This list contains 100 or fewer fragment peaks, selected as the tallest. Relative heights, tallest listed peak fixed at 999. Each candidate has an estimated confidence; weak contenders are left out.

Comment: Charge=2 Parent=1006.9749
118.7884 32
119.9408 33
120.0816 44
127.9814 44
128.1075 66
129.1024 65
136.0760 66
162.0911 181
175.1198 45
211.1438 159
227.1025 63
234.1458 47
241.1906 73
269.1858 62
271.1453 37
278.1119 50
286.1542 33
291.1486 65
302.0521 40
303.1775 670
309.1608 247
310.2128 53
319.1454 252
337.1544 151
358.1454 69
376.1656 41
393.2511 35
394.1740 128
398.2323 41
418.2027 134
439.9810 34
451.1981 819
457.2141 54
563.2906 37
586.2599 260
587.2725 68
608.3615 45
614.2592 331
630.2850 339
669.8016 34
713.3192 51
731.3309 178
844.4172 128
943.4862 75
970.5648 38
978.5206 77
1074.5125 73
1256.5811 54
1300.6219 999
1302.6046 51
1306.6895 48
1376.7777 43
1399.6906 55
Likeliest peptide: [Acetyl]-FFGGYVPEMVLTPDDQR (prob. 90%)
Modifications: acetylation on the N-terminus | Molecular formula: C92H133N21O28S | Monoisotopic mass: 2011.9350 Da | Precursor mass error: +0.1 ppm | Bond coverage: 12 of 16 | From protein: Methionine--tRNA ligase, cytoplasmic (MARS1, P56192) | Protein positions: 664-680 | Residues whose order the peaks leave open: F1-F2, P7-M9, P13-D14
Peak assignments:
| m/z | ion |
|---|---|
| 120.0816 | F immonium |
| 136.0760 | Y immonium |
| 162.0911 | a1 |
| 175.1198 | y1 |
| 227.1025 | internal-PE |
| 278.1119 | internal-GGY |
| 286.1542 | y2-NH3 |
| 303.1775 | y2 |
| 309.1608 | a2 |
| 319.1454 | b2-H2O |
| 337.1544 | b2 |
| 358.1454 | internal-PEM |
| 376.1656 | b3-H2O |
| 394.1740 | b3 |
| 418.2027 | y3 |
| 451.1981 | b4 |
| 457.2141 | internal-VPEM |
| 614.2592 | b5 |
| 630.2850 | y5 |
| 731.3309 | y6 |
| 844.4172 | y7 |
| 943.4862 | y8 |
| 1300.6219 | y11 |
| 1399.6906 | y12 |

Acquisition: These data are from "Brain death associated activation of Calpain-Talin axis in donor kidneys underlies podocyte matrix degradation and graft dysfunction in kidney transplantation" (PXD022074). The biological material was derived from Homo sapiens. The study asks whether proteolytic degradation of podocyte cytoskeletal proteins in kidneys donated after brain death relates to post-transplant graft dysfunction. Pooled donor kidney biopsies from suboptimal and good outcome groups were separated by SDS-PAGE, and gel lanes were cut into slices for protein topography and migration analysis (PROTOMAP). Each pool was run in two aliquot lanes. Conditions of this sample: run type: fraction series; material: kidney cortex biopsy, pooled; fraction: gel slice 08. The digestion used trypsin. For these measurements the instrument was Q Exactive HF.